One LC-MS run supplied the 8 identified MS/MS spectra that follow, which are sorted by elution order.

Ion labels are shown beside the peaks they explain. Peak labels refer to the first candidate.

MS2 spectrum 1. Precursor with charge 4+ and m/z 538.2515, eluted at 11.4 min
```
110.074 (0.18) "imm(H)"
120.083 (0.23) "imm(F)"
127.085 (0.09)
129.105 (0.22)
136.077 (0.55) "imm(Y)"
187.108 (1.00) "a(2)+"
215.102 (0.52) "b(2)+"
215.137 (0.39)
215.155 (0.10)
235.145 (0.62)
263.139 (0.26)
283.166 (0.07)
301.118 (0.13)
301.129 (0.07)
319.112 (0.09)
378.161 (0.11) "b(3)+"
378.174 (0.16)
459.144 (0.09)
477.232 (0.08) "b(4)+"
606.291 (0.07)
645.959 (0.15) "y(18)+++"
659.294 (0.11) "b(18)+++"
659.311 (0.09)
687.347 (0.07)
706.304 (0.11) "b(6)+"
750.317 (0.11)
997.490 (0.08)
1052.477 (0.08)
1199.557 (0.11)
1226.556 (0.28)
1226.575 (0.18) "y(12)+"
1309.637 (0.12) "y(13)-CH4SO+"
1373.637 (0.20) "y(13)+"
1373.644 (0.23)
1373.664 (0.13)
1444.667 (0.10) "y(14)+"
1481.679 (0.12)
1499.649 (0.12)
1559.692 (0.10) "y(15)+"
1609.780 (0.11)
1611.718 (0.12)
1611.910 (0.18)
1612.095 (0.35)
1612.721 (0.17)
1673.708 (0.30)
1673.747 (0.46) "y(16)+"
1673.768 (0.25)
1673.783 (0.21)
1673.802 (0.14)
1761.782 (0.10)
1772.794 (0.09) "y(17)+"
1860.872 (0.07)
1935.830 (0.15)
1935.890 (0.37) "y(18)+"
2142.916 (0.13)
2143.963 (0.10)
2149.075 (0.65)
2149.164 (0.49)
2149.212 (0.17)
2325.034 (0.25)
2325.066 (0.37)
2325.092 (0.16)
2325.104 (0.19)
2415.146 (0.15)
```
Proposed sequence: DVYVNDAFGTAHRAHSSM[+15.9949]VG
Est. probability: 90%
Not ruled out: -

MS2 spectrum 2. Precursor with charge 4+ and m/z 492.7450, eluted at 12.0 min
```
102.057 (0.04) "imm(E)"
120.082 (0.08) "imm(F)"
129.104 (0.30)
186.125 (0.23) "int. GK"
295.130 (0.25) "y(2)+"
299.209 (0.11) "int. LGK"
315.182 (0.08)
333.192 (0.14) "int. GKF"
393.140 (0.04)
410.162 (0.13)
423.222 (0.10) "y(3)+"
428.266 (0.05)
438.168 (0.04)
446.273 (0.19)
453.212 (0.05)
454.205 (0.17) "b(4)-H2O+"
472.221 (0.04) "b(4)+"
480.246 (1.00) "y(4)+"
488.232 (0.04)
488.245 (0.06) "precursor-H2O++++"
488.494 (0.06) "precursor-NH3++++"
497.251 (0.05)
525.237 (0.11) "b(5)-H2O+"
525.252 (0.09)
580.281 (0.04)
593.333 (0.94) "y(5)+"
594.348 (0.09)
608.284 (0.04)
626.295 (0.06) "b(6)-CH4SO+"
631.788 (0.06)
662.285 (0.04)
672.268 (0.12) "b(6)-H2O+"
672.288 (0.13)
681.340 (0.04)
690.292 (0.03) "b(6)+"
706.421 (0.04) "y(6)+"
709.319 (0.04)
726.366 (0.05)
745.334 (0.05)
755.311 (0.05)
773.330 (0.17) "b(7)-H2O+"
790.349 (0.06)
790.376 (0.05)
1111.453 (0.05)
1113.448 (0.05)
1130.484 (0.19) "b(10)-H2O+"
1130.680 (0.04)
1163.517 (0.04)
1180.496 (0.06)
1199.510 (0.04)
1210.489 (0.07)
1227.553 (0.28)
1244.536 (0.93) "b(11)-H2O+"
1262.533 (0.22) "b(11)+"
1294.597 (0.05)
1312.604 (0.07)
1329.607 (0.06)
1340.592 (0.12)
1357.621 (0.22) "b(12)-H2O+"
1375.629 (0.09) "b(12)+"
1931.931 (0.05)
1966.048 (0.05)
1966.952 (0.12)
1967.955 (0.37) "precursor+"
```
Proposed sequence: EGERAM[+15.9949]TKDNNLLGKFE
Est. probability: 90%
Not ruled out: -

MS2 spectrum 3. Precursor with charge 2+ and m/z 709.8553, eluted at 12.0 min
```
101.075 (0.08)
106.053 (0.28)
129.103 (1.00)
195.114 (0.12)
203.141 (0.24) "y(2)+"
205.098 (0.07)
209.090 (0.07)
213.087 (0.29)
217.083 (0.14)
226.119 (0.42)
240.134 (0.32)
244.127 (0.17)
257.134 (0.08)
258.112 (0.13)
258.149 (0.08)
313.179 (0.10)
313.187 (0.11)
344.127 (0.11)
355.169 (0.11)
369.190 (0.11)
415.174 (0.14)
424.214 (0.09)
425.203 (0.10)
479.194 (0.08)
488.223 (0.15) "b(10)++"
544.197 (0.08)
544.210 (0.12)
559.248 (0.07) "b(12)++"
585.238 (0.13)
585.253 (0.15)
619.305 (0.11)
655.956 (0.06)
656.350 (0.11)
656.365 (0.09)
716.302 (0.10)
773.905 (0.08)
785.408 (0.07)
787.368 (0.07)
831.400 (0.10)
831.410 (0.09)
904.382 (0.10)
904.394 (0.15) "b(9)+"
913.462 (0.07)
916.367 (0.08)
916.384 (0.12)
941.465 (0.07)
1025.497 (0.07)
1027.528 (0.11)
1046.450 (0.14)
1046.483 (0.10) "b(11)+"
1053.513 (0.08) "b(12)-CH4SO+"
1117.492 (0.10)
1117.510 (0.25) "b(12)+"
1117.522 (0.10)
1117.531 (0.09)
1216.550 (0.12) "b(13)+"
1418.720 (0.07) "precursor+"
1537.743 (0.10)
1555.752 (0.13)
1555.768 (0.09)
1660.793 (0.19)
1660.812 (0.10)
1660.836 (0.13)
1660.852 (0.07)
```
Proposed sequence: ASRDM[+15.9949]AGAQAAAVAL
Est. probability: 90%
Not ruled out: -

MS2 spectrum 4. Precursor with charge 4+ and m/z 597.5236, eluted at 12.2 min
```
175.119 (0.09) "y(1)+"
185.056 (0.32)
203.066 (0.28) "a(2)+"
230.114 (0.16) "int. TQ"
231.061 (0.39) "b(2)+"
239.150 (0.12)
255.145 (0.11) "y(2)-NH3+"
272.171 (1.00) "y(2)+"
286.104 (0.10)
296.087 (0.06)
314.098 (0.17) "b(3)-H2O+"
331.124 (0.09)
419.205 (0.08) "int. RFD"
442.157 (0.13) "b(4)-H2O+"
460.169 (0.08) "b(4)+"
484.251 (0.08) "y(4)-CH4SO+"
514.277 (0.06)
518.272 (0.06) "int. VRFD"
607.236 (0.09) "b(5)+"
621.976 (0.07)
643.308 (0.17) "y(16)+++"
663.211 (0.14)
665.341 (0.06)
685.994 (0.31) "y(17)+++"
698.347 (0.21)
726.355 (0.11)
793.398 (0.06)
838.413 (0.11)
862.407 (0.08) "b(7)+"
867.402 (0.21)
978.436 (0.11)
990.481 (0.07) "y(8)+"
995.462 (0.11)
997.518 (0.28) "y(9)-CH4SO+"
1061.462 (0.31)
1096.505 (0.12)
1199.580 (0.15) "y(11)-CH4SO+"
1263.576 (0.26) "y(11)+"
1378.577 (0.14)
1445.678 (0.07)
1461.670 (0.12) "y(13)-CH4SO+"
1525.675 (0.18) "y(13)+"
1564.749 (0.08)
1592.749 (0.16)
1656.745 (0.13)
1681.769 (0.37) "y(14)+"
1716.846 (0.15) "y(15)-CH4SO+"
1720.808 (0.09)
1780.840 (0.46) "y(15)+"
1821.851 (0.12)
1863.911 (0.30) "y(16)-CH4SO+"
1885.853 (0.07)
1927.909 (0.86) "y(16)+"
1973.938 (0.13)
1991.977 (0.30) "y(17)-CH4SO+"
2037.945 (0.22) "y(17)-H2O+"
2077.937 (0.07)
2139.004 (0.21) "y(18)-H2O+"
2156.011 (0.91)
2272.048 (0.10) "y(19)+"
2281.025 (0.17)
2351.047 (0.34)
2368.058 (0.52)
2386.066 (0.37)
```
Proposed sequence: DDTQFVRFDSDAASQRM[+15.9949]EPR
Est. probability: 99%
Not ruled out: -

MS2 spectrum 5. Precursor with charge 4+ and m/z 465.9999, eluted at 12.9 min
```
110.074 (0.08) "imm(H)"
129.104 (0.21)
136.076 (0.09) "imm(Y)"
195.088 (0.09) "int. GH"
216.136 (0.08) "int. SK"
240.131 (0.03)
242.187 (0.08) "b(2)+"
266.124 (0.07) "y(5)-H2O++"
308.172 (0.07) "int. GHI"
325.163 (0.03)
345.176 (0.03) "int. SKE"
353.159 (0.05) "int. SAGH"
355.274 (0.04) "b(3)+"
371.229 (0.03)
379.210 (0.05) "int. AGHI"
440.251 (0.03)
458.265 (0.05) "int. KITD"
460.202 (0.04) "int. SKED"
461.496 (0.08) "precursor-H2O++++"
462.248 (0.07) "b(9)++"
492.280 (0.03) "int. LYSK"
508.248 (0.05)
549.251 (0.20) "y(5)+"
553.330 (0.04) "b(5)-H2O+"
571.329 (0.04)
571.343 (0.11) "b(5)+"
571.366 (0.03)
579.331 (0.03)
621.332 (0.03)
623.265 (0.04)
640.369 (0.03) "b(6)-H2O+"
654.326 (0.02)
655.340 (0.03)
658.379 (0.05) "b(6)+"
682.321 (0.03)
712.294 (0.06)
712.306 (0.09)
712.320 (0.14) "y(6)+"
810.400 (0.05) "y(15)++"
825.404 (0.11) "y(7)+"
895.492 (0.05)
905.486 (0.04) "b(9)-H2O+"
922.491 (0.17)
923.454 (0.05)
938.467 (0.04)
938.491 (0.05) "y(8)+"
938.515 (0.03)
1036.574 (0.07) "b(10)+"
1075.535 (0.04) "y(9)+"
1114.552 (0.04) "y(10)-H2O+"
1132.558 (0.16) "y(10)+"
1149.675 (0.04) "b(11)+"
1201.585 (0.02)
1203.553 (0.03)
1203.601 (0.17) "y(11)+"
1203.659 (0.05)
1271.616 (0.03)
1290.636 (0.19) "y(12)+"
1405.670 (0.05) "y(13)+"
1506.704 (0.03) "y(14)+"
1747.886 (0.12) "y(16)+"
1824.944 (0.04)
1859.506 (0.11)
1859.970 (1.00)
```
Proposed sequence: LKITDSAGHILYSKEDA
Est. probability: 99%
Not ruled out: -

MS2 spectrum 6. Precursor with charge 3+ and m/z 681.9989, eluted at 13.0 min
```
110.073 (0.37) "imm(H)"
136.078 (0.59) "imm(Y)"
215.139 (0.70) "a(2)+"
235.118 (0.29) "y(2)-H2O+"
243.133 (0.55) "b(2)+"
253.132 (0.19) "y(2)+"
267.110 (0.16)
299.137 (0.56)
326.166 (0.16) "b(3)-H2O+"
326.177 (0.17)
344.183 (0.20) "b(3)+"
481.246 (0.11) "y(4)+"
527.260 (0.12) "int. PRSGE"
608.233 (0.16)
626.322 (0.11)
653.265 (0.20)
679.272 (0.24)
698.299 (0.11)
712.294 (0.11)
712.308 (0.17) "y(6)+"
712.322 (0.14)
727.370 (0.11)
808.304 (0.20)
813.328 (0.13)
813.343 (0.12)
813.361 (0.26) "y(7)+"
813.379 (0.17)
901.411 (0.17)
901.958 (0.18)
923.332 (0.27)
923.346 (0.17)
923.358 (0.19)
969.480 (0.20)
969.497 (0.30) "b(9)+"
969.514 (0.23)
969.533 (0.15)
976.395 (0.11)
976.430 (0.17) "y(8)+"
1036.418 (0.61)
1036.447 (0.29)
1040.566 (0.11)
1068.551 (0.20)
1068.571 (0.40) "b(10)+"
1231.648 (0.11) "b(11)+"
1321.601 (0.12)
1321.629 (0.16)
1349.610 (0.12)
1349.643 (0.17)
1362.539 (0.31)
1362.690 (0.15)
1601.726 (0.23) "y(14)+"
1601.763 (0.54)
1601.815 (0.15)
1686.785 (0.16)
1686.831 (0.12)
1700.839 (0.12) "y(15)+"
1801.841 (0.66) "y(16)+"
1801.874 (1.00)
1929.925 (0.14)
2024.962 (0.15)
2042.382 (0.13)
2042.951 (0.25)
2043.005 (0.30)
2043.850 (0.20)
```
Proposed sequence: LETVPRSGEVYTCQVEHP
Est. probability: 99%
Not ruled out: -

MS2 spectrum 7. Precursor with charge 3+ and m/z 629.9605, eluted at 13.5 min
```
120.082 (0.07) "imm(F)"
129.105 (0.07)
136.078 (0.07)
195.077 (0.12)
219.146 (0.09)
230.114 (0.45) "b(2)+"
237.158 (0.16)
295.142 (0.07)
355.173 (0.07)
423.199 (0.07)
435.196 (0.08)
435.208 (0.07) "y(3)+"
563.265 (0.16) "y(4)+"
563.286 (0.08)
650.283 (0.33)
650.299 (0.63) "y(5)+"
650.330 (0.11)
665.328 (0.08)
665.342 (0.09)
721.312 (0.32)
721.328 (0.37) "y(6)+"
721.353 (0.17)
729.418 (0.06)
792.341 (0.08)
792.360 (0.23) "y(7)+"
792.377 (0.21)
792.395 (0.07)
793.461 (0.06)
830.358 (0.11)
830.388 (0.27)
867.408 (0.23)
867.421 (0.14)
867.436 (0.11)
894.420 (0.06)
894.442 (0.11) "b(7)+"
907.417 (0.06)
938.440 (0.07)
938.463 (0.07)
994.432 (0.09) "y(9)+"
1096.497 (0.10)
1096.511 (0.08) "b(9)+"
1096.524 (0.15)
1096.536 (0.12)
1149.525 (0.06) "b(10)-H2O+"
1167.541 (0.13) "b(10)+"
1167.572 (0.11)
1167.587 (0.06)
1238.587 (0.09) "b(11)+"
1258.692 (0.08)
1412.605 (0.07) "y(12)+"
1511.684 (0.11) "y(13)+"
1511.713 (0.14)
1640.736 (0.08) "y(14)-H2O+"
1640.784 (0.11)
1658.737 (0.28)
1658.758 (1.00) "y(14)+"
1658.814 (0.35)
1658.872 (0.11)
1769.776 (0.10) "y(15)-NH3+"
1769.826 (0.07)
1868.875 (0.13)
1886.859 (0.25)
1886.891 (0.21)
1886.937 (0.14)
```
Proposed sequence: TQFVRFDSDAASQRME
Est. probability: 99%
Not ruled out: -

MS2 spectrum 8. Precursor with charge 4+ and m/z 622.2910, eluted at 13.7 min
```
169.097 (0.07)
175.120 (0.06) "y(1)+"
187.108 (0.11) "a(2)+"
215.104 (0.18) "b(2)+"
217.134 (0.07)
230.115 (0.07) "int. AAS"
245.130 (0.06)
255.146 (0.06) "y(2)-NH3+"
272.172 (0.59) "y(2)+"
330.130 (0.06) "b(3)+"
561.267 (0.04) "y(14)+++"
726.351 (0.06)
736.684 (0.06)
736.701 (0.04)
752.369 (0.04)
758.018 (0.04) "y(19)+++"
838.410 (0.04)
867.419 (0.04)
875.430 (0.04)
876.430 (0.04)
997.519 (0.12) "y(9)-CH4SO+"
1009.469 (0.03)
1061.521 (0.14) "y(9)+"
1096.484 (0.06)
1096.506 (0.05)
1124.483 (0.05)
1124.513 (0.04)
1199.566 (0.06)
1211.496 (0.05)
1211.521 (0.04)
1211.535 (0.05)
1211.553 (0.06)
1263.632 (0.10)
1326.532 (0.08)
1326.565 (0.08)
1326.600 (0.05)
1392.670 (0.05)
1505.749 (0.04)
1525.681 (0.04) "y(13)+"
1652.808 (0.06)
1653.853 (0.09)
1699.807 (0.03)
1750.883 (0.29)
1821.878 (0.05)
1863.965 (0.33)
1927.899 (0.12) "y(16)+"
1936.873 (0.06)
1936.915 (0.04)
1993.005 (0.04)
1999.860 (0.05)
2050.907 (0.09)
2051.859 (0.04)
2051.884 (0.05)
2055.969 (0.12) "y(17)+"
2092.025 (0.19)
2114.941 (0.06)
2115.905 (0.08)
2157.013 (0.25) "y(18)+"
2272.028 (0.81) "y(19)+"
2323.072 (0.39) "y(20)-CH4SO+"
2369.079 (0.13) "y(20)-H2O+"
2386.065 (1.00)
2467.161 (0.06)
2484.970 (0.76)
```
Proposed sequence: VDDTQFVRFDSDAASQRM[+15.9949]EPR
Est. probability: 90%
Not ruled out: -

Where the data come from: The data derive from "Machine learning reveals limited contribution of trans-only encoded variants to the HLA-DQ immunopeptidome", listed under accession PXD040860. The sample was taken from Homo sapiens. Sample conditions: run type: fraction series; strain: IHW09090; material: HLA-homozygous B lymphoblastoid cells; medium: RPMI with 15% fetal bovine serum and sodium pyruvate; extract: HLA-DQ-bound peptides (SPVL3 antibody affinity eluate); fraction: RP-HPLC fraction 20. Protease treatment was omitted before the peptides were measured. Source instrument: TripleTOF 5600.